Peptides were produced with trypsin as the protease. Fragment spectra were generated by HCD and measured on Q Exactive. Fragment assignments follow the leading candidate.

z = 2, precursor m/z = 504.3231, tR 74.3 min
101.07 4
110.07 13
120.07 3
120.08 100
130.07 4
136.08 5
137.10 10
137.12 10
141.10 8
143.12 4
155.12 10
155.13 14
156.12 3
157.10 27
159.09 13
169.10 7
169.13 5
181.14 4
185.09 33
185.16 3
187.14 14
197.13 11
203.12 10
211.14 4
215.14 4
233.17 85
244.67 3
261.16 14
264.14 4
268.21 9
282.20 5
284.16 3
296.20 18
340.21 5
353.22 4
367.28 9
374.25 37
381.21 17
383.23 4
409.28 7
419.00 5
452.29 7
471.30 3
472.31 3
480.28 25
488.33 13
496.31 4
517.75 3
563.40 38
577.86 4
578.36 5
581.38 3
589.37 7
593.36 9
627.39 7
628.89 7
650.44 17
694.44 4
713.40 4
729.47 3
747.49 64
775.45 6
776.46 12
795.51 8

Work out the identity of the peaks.
  120.08 imm. F
  137.12 y1-H2O
  155.13 y1
  157.10 internal-PS-CO
  169.13 internal-PV-CO
  185.09 internal-PS
  197.13 internal-PV
  211.14 internal-LP
  233.17 a2
  261.16 b2
  268.21 y2
  282.20 y5²⁺
  284.16 internal-SPV
  296.20 internal-PVV
  340.21 b3-H2O
  367.28 y3
  374.25 y7²⁺
  381.21 internal-PSPV
  383.23 internal-SPVV
  409.28 internal-PVVI
  480.28 internal-PSPVV
  563.40 y5
  593.36 internal-PSPVVI
  650.44 y6
  729.47 y7-H2O
  747.49 y7

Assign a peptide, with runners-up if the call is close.
FLPSPVVIK[Label:13C(6)15N(2)] (very high, 99%)

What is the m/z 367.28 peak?
That peak, m/z 367.28, is y3: the last 3 residues (VIK), charge 1+.

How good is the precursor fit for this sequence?
From the calculated m/z, 504.3226, an error of +1.0 ppm follows.

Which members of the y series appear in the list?
y1, y2, y3, y5, y6 and y7.

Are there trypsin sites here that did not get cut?
No missed cleavages.